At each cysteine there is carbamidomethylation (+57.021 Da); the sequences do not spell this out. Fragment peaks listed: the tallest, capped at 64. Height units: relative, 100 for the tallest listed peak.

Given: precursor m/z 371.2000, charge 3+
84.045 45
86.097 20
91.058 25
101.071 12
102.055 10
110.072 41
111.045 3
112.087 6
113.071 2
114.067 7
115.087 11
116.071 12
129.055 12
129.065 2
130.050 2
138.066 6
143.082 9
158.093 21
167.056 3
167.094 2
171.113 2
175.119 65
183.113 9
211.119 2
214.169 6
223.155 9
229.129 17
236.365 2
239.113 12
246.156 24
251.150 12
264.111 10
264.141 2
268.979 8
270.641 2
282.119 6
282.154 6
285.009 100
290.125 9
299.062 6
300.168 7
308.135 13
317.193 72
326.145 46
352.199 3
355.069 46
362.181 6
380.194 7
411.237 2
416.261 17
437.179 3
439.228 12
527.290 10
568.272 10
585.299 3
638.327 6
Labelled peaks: imm. E-H2O 84.045, imm. L/I 86.097, imm. Q 101.071, imm. E 102.055, imm. H 110.072, imm. R-NH3 112.087, int(AA-CO) 115.087, int(AA) 143.082, y1-NH3 158.093, int(VA) 171.113, y1 175.119, int(TH-CO) 211.119, int(HI-CO) 223.155, y2-NH3 229.129, int(TH) 239.113, y2 246.156, int(HI) 251.150, y3-NH3 300.168, b3-H2O 308.135, y3 317.193, b3 326.145, int(THI) 352.199, int(HIE-H2O) 362.181, int(HIE) 380.194, a4 411.237, y4 416.261, b4 439.228, y5-NH3 527.290, b5 568.272
Shortlist:
* STHIEQVAAR [99%]
PTMs: none
Bonds covered: 7 of 9

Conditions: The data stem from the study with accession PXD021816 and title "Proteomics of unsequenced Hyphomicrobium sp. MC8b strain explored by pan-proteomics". The sample is from Hyphomicrobium sp. MC8b. Sample conditions: strain: MC8b; material: cells; medium: mineral minimal medium; time: exponential phase; genome: PRJEB40967. The proteins underwent trypsin digestion. The mass spectrometer used for acquisition was Q Exactive HF.